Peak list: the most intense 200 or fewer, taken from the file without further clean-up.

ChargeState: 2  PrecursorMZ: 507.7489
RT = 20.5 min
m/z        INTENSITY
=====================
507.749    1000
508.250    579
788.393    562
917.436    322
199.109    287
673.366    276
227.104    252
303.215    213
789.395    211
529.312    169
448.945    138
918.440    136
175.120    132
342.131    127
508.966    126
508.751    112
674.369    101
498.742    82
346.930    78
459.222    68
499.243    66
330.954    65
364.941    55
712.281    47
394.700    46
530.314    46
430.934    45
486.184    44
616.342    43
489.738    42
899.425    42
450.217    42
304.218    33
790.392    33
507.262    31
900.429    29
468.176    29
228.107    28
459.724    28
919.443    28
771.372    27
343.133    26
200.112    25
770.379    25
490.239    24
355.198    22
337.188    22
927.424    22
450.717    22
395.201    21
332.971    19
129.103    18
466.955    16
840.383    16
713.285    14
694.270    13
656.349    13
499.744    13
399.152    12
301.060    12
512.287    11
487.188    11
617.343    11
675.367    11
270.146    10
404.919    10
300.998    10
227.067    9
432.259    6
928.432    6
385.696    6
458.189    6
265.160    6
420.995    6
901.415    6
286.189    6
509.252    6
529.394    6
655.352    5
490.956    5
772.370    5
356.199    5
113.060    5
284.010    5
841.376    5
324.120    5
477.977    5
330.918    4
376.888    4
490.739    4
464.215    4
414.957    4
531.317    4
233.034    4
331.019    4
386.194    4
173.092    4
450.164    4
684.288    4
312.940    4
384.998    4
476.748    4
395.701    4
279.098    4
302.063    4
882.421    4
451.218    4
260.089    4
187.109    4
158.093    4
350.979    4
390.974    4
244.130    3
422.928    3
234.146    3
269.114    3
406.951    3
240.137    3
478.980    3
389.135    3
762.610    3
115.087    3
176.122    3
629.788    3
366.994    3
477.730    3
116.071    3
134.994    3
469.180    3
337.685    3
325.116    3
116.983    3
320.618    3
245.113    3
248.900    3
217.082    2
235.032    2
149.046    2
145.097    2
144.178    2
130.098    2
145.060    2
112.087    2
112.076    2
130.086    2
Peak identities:
y1: 175.120
y2: 303.215
y3: 432.259
y4: 529.312
y4²⁺: 265.160
y5: 616.342
y6: 673.366
y6²⁺: 337.188
y7: 788.393
y7²⁺: 394.700
y8: 917.436
y8²⁺: 459.222
b2: 227.104
b3: 342.131
b4: 399.152
b5: 486.184
b7: 712.281
b8: 840.383
y1-NH3: 158.093
y2-NH3: 286.189
y4-NH3: 512.287
y6-H2O: 655.352
y7-H2O: 770.379
y7-NH3: 771.372
y7-H2O²⁺: 385.696
y8-H2O: 899.425
y8-H2O²⁺: 450.217
b3-H2O: 324.120
b5-H2O: 468.176
b7-H2O: 694.270
a2: 199.109
a5: 458.189
a7: 684.288
precursor-H2O²⁺: 498.742
precursor²⁺: 507.749
int. GS: 145.060
int. DGS: 260.089
int. PEK: 355.198
int. EDGS: 389.135
imm R-NH3: 112.087
y1 iso1: 176.122
a2 iso1: 200.112
b2 iso1: 228.107
y2 iso1: 304.218
b3 iso1: 343.133
int. PEK iso1: 356.199
y7-H2O²⁺ iso1: 386.194
y7²⁺ iso1: 395.201
y7²⁺ iso2: 395.701
y8-H2O²⁺ iso1: 450.717
y8-H2O²⁺ iso2: 451.218
y8²⁺ iso1: 459.724
b5-H2O iso1: 469.180
b5 iso1: 487.188
precursor-H2O²⁺ iso1: 499.243
precursor-H2O²⁺ iso2: 499.744
precursor²⁺ iso1: 508.250
precursor²⁺ iso2: 508.751
precursor²⁺ iso3: 509.252
y4 iso1: 530.314
y4 iso2: 531.317
y5 iso1: 617.343
y6 iso1: 674.369
y6 iso2: 675.367
b7 iso1: 713.285
y7-NH3 iso1: 772.370
y7 iso1: 789.395
y7 iso2: 790.392
y8-H2O iso1: 900.429
y8 iso1: 918.440
y8 iso2: 919.443
ID: PEDGSPEKR
Match probability: 99%
Calculated mass: 1013.4778 Da; Explained intensity: 86%; Taxon: Homo sapiens; Neutral mass: 1013.483 Da

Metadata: The sample was taken from Homo sapiens. MS2 fragmentation method: HCD.